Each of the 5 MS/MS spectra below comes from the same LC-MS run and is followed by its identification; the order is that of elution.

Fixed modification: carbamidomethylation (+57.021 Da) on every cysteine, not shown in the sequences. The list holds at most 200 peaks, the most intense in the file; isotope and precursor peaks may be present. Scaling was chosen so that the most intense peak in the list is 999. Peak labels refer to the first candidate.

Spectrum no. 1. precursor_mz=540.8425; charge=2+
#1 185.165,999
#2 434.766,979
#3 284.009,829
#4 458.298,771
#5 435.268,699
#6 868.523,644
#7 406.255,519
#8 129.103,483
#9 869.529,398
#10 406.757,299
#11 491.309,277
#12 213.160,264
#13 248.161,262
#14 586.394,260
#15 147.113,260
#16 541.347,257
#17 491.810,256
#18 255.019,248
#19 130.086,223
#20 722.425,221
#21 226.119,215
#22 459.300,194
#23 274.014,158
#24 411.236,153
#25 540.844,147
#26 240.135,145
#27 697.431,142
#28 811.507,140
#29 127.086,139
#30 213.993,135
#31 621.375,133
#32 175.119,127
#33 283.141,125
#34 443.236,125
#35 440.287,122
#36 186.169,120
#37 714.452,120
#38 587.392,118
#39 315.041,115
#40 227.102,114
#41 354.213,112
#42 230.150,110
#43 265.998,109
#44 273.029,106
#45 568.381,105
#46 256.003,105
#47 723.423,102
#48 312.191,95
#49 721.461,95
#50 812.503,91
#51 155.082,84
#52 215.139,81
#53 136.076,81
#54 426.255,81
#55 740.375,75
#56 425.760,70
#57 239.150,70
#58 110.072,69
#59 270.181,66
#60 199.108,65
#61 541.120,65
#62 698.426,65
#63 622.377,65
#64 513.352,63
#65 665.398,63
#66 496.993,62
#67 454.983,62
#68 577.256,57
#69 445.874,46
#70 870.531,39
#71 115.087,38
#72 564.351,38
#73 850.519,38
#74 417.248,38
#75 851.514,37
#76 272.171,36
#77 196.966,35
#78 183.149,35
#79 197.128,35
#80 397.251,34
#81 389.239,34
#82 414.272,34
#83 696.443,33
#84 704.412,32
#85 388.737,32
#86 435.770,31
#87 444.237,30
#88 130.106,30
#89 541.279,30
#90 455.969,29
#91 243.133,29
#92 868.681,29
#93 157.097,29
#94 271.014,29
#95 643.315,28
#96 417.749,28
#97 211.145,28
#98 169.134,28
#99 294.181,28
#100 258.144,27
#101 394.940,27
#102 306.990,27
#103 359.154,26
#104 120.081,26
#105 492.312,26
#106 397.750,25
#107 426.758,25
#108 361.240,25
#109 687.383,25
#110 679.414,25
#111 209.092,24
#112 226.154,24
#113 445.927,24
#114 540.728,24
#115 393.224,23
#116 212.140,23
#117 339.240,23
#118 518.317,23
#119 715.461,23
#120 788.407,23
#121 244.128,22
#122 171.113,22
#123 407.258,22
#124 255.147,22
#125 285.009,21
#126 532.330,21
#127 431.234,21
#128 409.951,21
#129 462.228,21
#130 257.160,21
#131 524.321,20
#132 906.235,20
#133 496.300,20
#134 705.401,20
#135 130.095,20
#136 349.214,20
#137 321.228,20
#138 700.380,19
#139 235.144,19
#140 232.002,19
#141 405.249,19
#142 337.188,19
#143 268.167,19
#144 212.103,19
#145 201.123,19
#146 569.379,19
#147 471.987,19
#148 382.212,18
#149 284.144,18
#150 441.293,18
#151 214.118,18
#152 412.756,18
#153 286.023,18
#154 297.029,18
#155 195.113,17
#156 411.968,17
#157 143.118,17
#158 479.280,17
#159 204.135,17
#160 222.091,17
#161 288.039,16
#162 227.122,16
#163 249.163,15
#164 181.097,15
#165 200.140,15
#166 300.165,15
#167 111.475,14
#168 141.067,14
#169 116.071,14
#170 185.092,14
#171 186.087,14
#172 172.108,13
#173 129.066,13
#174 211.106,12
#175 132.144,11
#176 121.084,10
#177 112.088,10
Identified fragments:
127.086	internal GP-CO
129.103	y1-H2O
130.086	y1-NH3
130.106	y1-H2O 13C
143.118	internal LG-CO
147.113	y1
155.082	internal GP
171.113	internal LG
183.149	internal PL-CO
185.165	a2
186.169	a2 13C
197.128	internal LT-H2O
211.145	internal PL
213.160	b2
215.139	internal LT
226.119	internal PQ
226.154	internal KP
227.122	internal PQ 13C
230.150	y2-H2O
248.161	y2
249.163	y2 13C
257.160	internal QK
268.167	internal LGP
270.181	b3
283.141	internal GPQ
284.144	internal GPQ 13C
294.181	internal PLT-H2O
312.191	internal PLT
339.240	internal KPL
349.214	y6-NH3^2+
354.213	internal PQK
397.251	y7-H2O^2+
397.750	y7-H2O^2+ 13C
406.255	y7^2+
406.757	y7^2+ 13C
407.258	y7^2+ 13C2
411.236	internal GPQK
425.760	y8-H2O^2+
426.255	y8-NH3^2+
426.758	y8-NH3^2+ 13C
434.766	y8^2+
435.268	y8^2+ 13C
435.770	y8^2+ 13C2
440.287	y4-H2O
441.293	y4-H2O 13C
458.298	y4
459.300	y4 13C
491.309	y9^2+
491.810	y9^2+ 13C
492.312	y9^2+ 13C2
532.330	precursor-NH3^2+
540.844	precursor^2+
564.351	internal PQKPL
568.381	y5-H2O
569.379	y5-H2O 13C
586.394	y5
587.392	y5 13C
665.398	internal PQKPLT
696.443	y6-H2O
697.431	y6-NH3
714.452	y6
715.461	y6 13C
811.507	y7
812.503	y7 13C
850.519	y8-H2O
868.523	y8
869.529	y8 13C
870.531	y8 13C2
Plausible peptides:
1. VLGPQKPLTK, 0.99
Calculated mass: 1079.6703 Da | Intensity explained: 66% | Backbone bonds with an ion: 8 of 9 | Organism: Homo sapiens

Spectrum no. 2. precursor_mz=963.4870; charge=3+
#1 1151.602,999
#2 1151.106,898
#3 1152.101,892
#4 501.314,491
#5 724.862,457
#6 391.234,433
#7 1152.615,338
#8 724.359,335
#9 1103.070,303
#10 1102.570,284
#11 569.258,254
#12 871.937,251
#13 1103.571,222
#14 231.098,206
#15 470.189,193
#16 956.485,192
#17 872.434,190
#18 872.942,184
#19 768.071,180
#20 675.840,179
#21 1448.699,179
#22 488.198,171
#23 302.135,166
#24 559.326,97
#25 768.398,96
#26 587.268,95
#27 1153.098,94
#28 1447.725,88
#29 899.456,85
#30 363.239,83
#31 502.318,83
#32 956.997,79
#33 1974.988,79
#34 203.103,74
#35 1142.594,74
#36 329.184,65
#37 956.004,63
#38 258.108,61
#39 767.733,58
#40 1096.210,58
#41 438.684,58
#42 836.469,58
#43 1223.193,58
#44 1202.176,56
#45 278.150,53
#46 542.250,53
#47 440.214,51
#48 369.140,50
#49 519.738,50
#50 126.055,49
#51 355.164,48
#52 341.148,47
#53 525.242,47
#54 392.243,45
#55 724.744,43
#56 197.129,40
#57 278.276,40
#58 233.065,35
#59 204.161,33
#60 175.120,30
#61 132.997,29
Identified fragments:
175.120	y1
197.129	internal VP
203.103	a2
231.098	b2
258.108	internal QE
302.135	b3
355.164	b4-H2O
391.234	internal VPPP
470.189	b5-H2O
488.198	b5
501.314	y4
502.318	y4 13C
559.326	internal PPPVPA
569.258	b6-H2O
587.268	b6
675.840	y12^2+
724.359	y13^2+
724.862	y13^2+ 13C
871.937	y16^2+
872.434	y16^2+ 13C
872.942	y16^2+ 13C2
899.456	y8
1102.570	y21^2+
1103.070	y21^2+ 13C
1103.571	y21^2+ 13C2
1142.594	y22-NH3^2+
1151.106	y22^2+
1151.602	y22^2+ 13C
1152.101	y22^2+ 13C2
1447.725	y13
Plausible peptides:
1. TEAADVPPPVPAPPTPPPQEGPEDKPTR with an M+1 precursor, 0.90
Calculated mass: 2886.4400 Da | Intensity explained: 77% | Backbone bonds with an ion: 11 of 27 | Organism: Homo sapiens

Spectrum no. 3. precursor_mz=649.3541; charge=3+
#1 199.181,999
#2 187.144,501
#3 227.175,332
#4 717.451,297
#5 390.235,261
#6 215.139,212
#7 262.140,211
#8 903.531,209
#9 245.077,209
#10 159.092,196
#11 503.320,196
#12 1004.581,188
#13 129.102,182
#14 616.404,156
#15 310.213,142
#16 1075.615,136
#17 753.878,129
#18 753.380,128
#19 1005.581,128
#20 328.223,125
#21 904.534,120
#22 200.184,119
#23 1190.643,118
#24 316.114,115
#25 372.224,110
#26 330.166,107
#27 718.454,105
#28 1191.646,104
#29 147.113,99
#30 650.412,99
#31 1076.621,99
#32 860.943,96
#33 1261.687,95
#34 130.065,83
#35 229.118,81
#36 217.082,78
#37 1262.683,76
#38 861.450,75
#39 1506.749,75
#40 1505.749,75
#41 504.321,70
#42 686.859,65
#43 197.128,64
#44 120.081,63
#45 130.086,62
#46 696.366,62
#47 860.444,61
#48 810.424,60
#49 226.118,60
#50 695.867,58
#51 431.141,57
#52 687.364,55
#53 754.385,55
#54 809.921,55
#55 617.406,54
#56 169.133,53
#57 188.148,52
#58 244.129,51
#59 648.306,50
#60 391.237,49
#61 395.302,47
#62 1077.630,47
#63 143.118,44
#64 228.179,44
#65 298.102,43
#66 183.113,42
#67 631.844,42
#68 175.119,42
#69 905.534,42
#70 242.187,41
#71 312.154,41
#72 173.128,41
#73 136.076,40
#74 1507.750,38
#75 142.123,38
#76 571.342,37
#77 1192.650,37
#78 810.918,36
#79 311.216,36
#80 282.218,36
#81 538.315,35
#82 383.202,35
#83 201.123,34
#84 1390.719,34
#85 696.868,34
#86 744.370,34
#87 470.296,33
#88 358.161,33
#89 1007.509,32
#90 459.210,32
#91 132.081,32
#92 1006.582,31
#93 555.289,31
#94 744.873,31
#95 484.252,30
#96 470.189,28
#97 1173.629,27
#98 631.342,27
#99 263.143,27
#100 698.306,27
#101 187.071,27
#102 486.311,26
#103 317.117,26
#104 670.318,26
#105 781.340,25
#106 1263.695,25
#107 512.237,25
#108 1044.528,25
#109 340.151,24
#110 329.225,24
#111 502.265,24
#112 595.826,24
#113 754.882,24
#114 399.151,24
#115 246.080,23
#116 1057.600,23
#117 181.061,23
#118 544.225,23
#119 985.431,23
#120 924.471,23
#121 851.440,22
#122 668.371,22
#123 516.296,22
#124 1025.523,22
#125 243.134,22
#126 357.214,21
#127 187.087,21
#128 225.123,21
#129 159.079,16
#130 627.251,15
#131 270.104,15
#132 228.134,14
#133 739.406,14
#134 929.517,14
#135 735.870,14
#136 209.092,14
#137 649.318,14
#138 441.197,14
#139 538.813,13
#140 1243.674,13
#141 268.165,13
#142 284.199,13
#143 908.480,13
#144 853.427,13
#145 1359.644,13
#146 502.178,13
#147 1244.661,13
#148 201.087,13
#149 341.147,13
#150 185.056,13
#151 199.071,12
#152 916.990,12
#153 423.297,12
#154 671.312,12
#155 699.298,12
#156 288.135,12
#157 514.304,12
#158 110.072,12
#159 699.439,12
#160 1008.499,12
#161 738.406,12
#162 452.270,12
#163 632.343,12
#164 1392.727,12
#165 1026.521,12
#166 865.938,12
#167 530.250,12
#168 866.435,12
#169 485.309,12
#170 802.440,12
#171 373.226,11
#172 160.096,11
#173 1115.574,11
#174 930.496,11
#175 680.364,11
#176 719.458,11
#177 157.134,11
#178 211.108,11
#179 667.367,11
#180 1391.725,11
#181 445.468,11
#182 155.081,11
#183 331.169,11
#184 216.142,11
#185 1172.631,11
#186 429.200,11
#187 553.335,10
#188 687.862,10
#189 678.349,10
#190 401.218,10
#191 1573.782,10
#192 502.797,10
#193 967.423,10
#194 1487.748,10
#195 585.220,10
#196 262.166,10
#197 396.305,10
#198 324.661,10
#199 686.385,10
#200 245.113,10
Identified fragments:
129.102	y1-H2O
130.086	y1-NH3
147.113	y1
159.092	Imm-W
160.096	Imm-W 13C
187.071	internal AD
187.144	internal LT-CO
188.148	internal LT-CO 13C
197.128	internal LT-H2O
199.181	a2
200.184	a2 13C
201.087	internal EA
201.123	internal LD-CO
215.139	internal LT
216.142	internal LT 13C
217.082	internal DE-CO
227.175	b2
228.179	b2 13C
229.118	internal LD
242.187	internal IK
244.129	y2-H2O
245.077	internal DE
245.113	y2-NH3
246.080	internal DE 13C
262.140	y2
263.143	y2 13C
288.135	internal TW
298.102	internal DEA-H2O
310.213	b3-H2O
311.216	b3-H2O 13C
312.154	internal TLD-H2O
316.114	internal DEA
317.117	internal DEA 13C
328.223	b3
329.225	b3 13C
330.166	internal TLD
331.169	internal TLD 13C
340.151	internal LDE-H2O
357.214	internal IKD
358.161	internal LDE
372.224	y3-H2O
373.226	y3-H2O 13C
390.235	y3
391.237	y3 13C
401.218	internal WTL
423.297	b4-H2O
429.200	internal LDEA
431.141	internal DEAD
452.270	y7^2+
459.210	internal TLDE
470.296	internal LIKD
485.309	y4-H2O
502.265	internal TWTL
502.797	y8^2+
503.320	y4
504.321	y4 13C
514.304	internal WTLI
538.315	y9^2+
538.813	y9^2+ 13C
595.826	y10^2+
616.404	y5
617.406	y5 13C
631.342	y11^2+
667.367	b6-H2O
686.859	y12-H2O^2+
687.364	y12-H2O^2+ 13C
687.862	y12-H2O^2+ 13C2
695.867	y12^2+
696.366	y12^2+ 13C
696.868	y12^2+ 13C2
699.439	y6-H2O
717.451	y6
718.454	y6 13C
719.458	y6 13C2
738.406	b7-H2O
744.370	y13-H2O^2+
744.873	y13-H2O^2+ 13C
753.380	y13^2+
753.878	y13^2+ 13C
754.385	y13^2+ 13C2
754.882	y13^2+ 13C3
809.921	y14^2+
810.424	y14^2+ 13C
810.918	y14^2+ 13C2
851.440	y15-H2O^2+
853.427	b8-H2O
860.444	y15^2+
860.943	y15^2+ 13C
861.450	y15^2+ 13C2
903.531	y7
904.534	y7 13C
905.534	y7 13C2
908.480	y16-NH3^2+
916.990	y16^2+
924.471	b9-H2O
1004.581	y8
1005.581	y8 13C
1006.582	y8 13C2
1025.523	b10-H2O
1026.521	b10-H2O 13C
1057.600	y9-H2O
1075.615	y9
1076.621	y9 13C
1077.630	y9 13C2
1172.631	y10-H2O
1190.643	y10
1191.646	y10 13C
1192.650	y10 13C2
1243.674	y11-H2O
1244.661	y11-NH3
1261.687	y11
1262.683	y11 13C
1263.695	y11 13C2
1390.719	y12
1391.725	y12 13C
1392.727	y12 13C2
1487.748	y13-H2O
1505.749	y13
1506.749	y13 13C
1507.750	y13 13C2
Plausible peptides:
1. LLTLDEADATWTLIKDK, 0.99
Calculated mass: 1945.0408 Da | Intensity explained: 83% | Backbone bonds with an ion: 16 of 16 | Organism: Homo sapiens

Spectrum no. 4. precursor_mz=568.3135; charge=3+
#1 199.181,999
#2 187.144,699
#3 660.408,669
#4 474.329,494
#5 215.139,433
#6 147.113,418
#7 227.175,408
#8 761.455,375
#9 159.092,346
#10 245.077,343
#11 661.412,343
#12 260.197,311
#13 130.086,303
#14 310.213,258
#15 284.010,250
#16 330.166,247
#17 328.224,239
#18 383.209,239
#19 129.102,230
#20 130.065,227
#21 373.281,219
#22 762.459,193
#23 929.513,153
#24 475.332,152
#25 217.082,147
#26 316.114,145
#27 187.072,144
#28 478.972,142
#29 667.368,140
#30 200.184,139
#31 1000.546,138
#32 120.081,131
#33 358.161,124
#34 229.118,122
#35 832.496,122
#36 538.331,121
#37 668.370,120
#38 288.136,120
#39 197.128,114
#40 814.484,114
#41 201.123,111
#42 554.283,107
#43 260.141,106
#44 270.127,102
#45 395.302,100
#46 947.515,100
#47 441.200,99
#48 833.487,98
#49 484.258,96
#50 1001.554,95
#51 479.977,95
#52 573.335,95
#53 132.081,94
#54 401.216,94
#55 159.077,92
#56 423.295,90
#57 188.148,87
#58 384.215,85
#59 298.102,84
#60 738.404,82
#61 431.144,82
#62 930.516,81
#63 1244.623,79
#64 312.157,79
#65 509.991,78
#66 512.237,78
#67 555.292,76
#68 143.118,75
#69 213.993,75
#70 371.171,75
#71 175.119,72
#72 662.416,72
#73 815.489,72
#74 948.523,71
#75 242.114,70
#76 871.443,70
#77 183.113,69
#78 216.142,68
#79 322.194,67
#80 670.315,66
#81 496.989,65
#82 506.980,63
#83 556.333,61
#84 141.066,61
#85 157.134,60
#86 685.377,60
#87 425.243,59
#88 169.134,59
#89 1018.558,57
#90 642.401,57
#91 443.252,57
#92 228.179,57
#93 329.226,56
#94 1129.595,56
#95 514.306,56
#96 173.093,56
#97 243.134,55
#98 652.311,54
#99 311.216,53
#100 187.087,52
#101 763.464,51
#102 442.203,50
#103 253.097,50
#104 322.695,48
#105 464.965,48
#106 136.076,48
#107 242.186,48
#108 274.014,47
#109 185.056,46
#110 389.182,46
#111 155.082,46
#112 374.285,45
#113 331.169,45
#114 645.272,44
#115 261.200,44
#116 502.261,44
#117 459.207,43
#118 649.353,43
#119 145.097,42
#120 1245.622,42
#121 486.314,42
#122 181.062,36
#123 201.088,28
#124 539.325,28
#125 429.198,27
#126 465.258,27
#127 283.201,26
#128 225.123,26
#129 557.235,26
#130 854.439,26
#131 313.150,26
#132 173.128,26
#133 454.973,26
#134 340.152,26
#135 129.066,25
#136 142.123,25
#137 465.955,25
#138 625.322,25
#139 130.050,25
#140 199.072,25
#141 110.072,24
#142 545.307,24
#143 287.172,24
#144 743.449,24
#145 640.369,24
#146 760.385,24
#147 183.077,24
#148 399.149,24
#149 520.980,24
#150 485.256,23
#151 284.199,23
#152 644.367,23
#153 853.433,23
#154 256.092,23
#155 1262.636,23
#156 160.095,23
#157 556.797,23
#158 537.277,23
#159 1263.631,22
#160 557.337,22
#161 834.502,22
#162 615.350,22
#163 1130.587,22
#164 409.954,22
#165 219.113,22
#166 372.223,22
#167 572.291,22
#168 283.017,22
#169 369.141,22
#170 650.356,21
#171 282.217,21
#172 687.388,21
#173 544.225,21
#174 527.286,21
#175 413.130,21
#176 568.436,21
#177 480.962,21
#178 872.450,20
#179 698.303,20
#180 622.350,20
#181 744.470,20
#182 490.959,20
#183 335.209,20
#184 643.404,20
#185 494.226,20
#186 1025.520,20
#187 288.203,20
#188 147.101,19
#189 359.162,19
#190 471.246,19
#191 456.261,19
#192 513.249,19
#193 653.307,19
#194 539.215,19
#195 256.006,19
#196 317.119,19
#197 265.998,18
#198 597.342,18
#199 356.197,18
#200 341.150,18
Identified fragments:
129.102	y1-H2O
130.086	y1-NH3
145.097	internal AT-CO
147.113	y1
155.082	internal AT-H2O
159.077	internal AD-CO
159.092	Imm-W
160.095	Imm-W 13C
173.093	internal AT
183.077	internal EA-H2O
187.072	internal AD
187.144	y3^2+
197.128	internal LT-H2O
199.181	a2
200.184	a2 13C
201.088	internal EA
201.123	internal LD-CO
215.139	internal LT
216.142	internal LT 13C
217.082	internal DE-CO
227.175	b2
228.179	b2 13C
229.118	internal LD
242.186	y2-H2O
245.077	internal DE
260.141	internal TW-CO
260.197	y2
261.200	y2 13C
288.136	internal TW
298.102	internal DEA-H2O
310.213	b3-H2O
311.216	b3-H2O 13C
312.157	internal TLD-H2O
316.114	internal DEA
317.119	internal DEA 13C
322.194	y5-NH3^2+
322.695	y5-NH3^2+ 13C
328.224	b3
329.226	b3 13C
330.166	internal TLD
331.169	internal TLD 13C
340.152	internal LDE-H2O
358.161	internal LDE
359.162	internal LDE 13C
371.171	internal TWT-H2O
372.223	y6-H2O^2+
373.281	y3
374.285	y3 13C
383.209	internal WTL-H2O
384.215	internal WTL-H2O 13C
389.182	internal TWT
401.216	internal WTL
423.295	b4-H2O
429.198	internal LDEA
431.144	internal DEAD
443.252	internal LTLD
459.207	internal TLDE
465.258	y8-H2O^2+
474.329	y4
475.332	y4 13C
514.306	internal WTLI
556.333	b5
557.337	b5 13C
642.401	y5-H2O
643.404	y5-H2O 13C
660.408	y5
661.412	y5 13C
662.416	y5 13C2
667.368	b6-H2O
668.370	b6-H2O 13C
685.377	b6
738.404	b7-H2O
743.449	y6-H2O
761.455	y6
762.459	y6 13C
763.464	y6 13C2
814.484	y7-H2O
815.489	y7-H2O 13C
832.496	y7
853.433	b8-H2O
871.443	b8
872.450	b8 13C
929.513	y8-H2O
930.516	y8-H2O 13C
947.515	y8
948.523	y8 13C
1000.546	y9-H2O
1001.554	y9-H2O 13C
1018.558	y9
1025.520	b10-H2O
1129.595	y10-H2O
1244.623	y11-H2O
1245.622	y11-H2O 13C
1262.636	y11
1263.631	y11 13C
Plausible peptides:
1. LLTLDEADATWTLIK, 0.99
Calculated mass: 1701.9189 Da | Intensity explained: 73% | Backbone bonds with an ion: 13 of 14 | Organism: Homo sapiens

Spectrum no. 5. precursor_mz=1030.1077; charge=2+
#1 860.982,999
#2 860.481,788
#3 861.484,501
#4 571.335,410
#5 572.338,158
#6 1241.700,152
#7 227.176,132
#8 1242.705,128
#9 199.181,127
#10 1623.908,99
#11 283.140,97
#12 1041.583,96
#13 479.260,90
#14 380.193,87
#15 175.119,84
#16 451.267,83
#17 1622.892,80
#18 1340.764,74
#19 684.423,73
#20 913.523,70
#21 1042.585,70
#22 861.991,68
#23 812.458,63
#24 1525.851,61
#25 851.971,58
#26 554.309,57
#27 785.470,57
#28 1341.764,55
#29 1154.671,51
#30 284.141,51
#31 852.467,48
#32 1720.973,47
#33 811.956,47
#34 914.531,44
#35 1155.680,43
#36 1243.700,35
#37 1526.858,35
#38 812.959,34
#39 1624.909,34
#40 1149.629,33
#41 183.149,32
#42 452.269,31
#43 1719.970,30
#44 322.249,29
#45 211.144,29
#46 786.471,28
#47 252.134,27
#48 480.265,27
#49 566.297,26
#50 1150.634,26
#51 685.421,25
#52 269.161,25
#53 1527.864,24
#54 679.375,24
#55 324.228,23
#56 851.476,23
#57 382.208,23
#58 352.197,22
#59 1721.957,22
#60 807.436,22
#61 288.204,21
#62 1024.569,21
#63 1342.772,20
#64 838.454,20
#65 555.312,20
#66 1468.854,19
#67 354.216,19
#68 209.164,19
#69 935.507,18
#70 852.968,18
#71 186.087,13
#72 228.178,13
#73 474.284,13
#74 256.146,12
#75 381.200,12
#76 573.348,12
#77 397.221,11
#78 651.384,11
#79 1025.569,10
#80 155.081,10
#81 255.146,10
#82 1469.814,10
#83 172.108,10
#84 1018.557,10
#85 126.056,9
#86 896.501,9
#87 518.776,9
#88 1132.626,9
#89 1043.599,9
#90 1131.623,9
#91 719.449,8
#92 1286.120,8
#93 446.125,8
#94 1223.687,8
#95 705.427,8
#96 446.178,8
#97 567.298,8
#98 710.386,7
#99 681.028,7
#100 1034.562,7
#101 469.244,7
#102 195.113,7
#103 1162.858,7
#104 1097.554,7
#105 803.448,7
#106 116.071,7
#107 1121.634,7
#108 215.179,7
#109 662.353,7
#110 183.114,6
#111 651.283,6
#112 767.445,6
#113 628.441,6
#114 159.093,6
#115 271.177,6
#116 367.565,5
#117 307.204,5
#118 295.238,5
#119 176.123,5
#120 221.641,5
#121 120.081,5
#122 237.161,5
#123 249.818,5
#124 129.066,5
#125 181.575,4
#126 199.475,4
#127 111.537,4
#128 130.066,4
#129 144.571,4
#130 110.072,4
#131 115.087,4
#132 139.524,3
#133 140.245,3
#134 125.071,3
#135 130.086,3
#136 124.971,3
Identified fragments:
155.081	internal PG
159.093	Imm-W
175.119	y1
176.123	y1 13C
183.149	internal LP-CO
186.087	internal GQ
195.113	internal PP
199.181	a2
209.164	b2-H2O
211.144	internal LP
227.176	b2
228.178	b2 13C
252.134	internal PPG
256.146	internal PW-CO
271.177	y2-NH3
283.140	internal PGQ
284.141	internal PW
288.204	y2
322.249	b3-H2O
324.228	internal LLP
380.193	internal PPGQ
381.200	internal PPGQ 13C
382.208	internal PGQV
397.221	internal LPW
469.244	internal PGQVS
474.284	y3
479.260	internal PPGQV
480.265	internal PPGQV 13C
554.309	y4-NH3
555.312	y4-NH3 13C
566.297	internal PPGQVS
567.298	internal PPGQVS 13C
571.335	y4
572.338	y4 13C
684.423	y5
685.421	y5 13C
719.449	b7
785.470	y6
786.471	y6 13C
803.448	y14-NH3^2+
811.956	y14^2+
812.458	y14^2+ 13C
812.959	y14^2+ 13C2
851.476	y15-H2O^2+
851.971	y15-NH3^2+
852.467	y15-NH3^2+ 13C
852.968	y15-NH3^2+ 13C2
860.481	y15^2+
860.982	y15^2+ 13C
861.484	y15^2+ 13C2
861.991	y15^2+ 13C3
896.501	y7-NH3
913.523	y7
914.531	y7 13C
1024.569	y8-NH3
1025.569	y8-NH3 13C
1041.583	y8
1042.585	y8 13C
1154.671	y9
1155.680	y9 13C
1223.687	y10-H2O
1241.700	y10
1242.705	y10 13C
1243.700	y10 13C2
1340.764	y11
1341.764	y11 13C
1342.772	y11 13C2
1525.851	y13
1526.858	y13 13C
1527.864	y13 13C2
1622.892	y14
1623.908	y14 13C
1624.909	y14 13C2
1719.970	y15
1720.973	y15 13C
Plausible peptides:
1. LLLPPGQVSLQQTLPWLR, 0.99
Calculated mass: 2058.1990 Da | Intensity explained: 90% | Backbone bonds with an ion: 15 of 17 | Organism: Homo sapiens

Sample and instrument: The sample was taken from Homo sapiens. Fragmentation mode: HCD.